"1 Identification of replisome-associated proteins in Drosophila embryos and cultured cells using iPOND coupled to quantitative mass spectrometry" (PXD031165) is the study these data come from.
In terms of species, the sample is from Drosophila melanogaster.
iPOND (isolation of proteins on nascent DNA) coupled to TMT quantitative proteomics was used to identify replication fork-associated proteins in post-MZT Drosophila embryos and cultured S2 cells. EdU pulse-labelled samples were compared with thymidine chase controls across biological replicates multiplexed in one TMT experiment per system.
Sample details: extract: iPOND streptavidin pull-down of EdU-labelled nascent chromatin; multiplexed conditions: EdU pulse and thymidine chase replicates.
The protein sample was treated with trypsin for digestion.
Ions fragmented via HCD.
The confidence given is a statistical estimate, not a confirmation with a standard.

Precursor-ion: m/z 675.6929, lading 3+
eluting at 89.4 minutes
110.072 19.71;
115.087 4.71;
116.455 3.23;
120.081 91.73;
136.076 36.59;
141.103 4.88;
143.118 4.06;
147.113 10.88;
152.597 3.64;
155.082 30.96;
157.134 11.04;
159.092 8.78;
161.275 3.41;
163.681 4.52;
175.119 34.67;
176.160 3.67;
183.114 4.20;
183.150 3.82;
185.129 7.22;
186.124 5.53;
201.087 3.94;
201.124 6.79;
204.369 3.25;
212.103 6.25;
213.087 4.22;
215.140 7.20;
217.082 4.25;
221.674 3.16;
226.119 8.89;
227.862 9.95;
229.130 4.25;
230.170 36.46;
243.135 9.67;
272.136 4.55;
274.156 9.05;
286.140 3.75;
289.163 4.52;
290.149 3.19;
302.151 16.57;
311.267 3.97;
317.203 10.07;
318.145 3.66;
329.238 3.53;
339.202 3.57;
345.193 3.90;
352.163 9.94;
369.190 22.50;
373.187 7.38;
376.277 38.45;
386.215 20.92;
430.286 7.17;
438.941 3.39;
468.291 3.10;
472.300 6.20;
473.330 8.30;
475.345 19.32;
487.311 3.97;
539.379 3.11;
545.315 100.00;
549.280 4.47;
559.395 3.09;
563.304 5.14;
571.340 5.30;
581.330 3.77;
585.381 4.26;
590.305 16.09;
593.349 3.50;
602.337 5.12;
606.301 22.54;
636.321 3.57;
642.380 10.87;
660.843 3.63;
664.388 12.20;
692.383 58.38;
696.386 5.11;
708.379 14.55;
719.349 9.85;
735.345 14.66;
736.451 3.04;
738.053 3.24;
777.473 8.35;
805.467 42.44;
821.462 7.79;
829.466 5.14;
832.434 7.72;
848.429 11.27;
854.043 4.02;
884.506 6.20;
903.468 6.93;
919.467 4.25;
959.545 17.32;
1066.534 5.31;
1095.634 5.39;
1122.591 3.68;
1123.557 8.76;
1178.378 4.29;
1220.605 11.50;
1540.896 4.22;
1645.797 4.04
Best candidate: unknown